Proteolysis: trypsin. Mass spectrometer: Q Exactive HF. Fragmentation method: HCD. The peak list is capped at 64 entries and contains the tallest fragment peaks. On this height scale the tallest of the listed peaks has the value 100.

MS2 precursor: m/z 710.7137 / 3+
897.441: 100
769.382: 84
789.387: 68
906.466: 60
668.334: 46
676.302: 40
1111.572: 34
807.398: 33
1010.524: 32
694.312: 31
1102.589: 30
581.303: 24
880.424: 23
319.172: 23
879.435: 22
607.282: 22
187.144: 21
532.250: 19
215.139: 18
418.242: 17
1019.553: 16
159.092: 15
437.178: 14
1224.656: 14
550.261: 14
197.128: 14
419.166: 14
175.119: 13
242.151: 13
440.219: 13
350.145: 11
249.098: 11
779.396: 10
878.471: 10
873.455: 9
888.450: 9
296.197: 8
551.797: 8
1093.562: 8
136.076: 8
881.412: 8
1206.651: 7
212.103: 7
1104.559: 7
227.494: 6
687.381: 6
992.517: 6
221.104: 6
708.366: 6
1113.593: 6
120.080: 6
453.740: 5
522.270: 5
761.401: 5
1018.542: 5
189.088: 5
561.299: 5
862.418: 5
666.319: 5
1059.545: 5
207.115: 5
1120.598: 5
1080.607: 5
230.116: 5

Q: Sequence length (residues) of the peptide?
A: 20 residues.

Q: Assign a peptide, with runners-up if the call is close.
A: (pyro)-QHTSLGSLVLTIQTSYVGSR, probability 99%

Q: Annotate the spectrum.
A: y8 = 897.441, y7 = 769.382, b8-H2O = 789.387, b9 = 906.466, y6 = 668.334, b7-H2O = 676.302, y10 = 1111.572, b8 = 807.398, y9 = 1010.524, b7 = 694.312, b11-H2O = 1102.589, y5 = 581.303, y3 = 319.172, y8-H2O = 879.435, b6 = 607.282, int. LT-CO = 187.144, b5-H2O = 532.250, int. LT = 215.139, y4 = 418.242, b10 = 1019.553, b4 = 437.178, y11 = 1224.656, b5 = 550.261, int. LT-H2O = 197.128, b4-H2O = 419.166, y1 = 175.119, int. IQ = 242.151, y8-H2O^2+ = 440.219, b3 = 350.145, b2 = 249.098, a9 = 878.471, b9-H2O = 888.450, b11-H2O^2+ = 551.797, y10-H2O = 1093.562, immonium Y = 136.076, y11-H2O = 1206.651, y9-H2O = 992.517, a2 = 221.104, b9^2+ = 453.740, int. TS = 189.088, a7 = 666.319, b11 = 1120.598

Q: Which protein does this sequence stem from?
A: Alpha-2-macroglobulin like 1 (A2ML1, F1MB32), residues 1344 to 1363.

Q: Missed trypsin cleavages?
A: Count: 0.

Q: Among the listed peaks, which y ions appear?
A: y1, y3, y4, y5, y6, y7, y8, y9, y10 and y11.